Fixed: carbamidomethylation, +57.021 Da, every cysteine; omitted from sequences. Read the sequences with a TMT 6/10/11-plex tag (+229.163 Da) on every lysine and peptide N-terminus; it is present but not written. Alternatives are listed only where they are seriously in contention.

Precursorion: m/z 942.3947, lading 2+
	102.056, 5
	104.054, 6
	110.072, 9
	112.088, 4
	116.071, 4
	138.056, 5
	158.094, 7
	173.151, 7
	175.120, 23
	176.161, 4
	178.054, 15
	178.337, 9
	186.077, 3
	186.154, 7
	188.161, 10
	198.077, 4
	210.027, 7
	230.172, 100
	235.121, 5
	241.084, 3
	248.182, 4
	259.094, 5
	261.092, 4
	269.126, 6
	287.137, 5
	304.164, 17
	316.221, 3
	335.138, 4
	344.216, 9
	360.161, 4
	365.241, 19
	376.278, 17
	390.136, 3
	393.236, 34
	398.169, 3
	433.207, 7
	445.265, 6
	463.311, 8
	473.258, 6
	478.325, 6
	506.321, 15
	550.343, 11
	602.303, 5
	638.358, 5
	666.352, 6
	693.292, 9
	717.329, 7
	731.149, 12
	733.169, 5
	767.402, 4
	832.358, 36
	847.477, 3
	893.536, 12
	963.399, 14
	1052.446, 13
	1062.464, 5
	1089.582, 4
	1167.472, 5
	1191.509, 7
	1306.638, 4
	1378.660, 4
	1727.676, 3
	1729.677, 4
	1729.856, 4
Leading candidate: NEEDDMVEMEEER
Assignment confidence: secure
Precursor error: -0.8 ppm; Bond coverage: 11 of 12; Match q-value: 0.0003; Protein's organism: Homo sapiens; Precursor neutral mass: 1882.775 Da
Peak assignments:
* 230.172 = tag ion
* 832.358 = b5+
* 175.120 = y1+
* 304.164 = y2+
* 963.399 = b6+
* 1052.446 = y8+
* 693.292 = y5+
* 344.216 = b1+
* 433.207 = y3+
* 717.329 = b4+
* 158.094 = y1-NH3+
* 1191.509 = b8+
* 445.265 = a2+
* 473.258 = b2+
* 104.054 = Imm-M
* 1062.464 = b7+
* 1167.472 = y9+
* 102.056 = Imm-E
* 602.303 = b3+
* 287.137 = y2-NH3+
* 112.088 = Imm-R-NH3
* 360.161 = int MVE
* 390.136 = int EME
* 316.221 = a1+

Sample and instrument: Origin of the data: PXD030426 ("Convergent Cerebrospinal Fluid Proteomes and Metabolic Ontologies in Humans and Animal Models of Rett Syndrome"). The study covers Homo sapiens and Rattus norvegicus. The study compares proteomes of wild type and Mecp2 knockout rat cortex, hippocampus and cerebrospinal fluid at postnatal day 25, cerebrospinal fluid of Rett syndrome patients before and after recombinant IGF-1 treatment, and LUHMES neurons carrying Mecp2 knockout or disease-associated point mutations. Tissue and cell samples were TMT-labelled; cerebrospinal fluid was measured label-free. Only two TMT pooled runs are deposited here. Proteins were digested with trypsin. Spectra were recorded on Orbitrap Fusion Lumos using HCD fragmentation.